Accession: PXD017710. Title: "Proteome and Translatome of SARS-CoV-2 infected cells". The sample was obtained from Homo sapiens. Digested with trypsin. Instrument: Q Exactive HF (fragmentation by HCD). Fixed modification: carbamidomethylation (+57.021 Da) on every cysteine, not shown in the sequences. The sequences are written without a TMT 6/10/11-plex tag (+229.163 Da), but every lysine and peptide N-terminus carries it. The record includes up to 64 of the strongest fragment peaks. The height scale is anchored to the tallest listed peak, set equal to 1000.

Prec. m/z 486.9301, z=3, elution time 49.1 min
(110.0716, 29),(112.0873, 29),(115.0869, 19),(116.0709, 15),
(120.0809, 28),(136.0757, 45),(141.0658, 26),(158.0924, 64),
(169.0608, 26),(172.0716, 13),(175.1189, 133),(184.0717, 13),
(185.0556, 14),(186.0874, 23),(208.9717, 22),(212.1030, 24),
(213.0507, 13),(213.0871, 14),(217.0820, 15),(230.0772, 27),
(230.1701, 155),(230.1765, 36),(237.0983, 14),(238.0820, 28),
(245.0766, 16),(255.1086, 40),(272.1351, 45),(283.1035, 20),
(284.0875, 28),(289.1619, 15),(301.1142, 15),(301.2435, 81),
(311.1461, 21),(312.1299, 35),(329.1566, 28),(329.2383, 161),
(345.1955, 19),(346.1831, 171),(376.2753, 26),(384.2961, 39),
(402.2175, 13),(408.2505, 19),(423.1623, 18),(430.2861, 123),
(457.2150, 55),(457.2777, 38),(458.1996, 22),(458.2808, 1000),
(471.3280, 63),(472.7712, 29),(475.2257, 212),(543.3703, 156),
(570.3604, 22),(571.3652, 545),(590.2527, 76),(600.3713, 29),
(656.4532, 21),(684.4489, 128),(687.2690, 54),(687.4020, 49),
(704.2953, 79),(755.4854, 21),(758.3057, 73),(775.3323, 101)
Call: VEIIANDQ[Deamidated]GNR
ID confidence: favoured
Competing matches: VEILANDQ[Deamidated]GNR [outside chance]
Measured neutral mass: 1457.768 Da
Ions assigned for the first candidate:
b2	458.2808
b3	571.3652
y4	475.2257
y3	346.1831
b1	329.2383
a3	543.3703
whole tag	230.1701
y1	175.1189
b4	684.4489
a2	430.2861
y7	775.3323
a1	301.2435
y6	704.2953
y5	590.2527
y7-NH3	758.3057
y1-NH3	158.0924
y4-H2O	457.2150
y6-NH3	687.2690
y2-NH3	272.1351
immonium R-NH3	112.0873
y3-NH3	329.1566
ND internal	230.0772
AN internal	186.0874
y4-NH3	458.1996
a4	656.4532
b5	755.4854
DQ[Deamidated] internal	245.0766
y2	289.1619
DQ[Deamidated]-CO internal	217.0820
AND internal	301.1142
GN internal	172.0716